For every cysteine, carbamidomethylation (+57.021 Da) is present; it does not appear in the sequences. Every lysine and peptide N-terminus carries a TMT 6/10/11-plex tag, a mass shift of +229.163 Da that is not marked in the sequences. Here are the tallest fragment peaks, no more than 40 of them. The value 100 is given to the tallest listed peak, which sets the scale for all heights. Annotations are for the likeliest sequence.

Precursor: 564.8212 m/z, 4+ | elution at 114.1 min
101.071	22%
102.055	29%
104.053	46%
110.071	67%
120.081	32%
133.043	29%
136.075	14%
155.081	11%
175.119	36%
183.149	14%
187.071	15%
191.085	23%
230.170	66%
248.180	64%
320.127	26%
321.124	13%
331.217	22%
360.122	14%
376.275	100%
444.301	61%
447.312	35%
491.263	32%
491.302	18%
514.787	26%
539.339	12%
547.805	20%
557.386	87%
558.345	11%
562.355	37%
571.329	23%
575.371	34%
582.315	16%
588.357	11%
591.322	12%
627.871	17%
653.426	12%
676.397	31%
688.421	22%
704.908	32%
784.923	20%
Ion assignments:
ion	m/z
y1 +R	175.12
y6^2	514.79
y7^2 +I	571.33
y8^2 +L	627.87
y9^2 +P	676.40
y10^2 +G	704.91
y11^2 +C	784.92
b1 +T	331.22
b2 +I	444.30
b3 +L	557.39
b4 +M	688.42
GP internal	155.08
imm(E)	102.06
imm(M)	104.05
imm(H)	110.07
imm(C(cam))	133.04
intact tag	230.17
Peptide call: TILMCGPLIKEETHR, 99%
Elemental formula: C93[13C]8H172N24[15N]2O27S2 | Mass error: +0.9 ppm | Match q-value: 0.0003 | Source protein: Proline-, glutamic acid- and leucine-rich protein 1 (Pelp1, Q9DBD5) | Residues: 533-547

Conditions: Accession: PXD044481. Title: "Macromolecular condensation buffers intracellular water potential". Species sampled: Mus musculus. Sample details: material: primary lung fibroblasts; tmt channels: control, hypoosmotic, hyperosmotic, low temperature, high temperature (duplicates) mixed in one run. Protein digestion was performed with trypsin. Acquisition details: instrument Q Exactive, fragmentation HCD.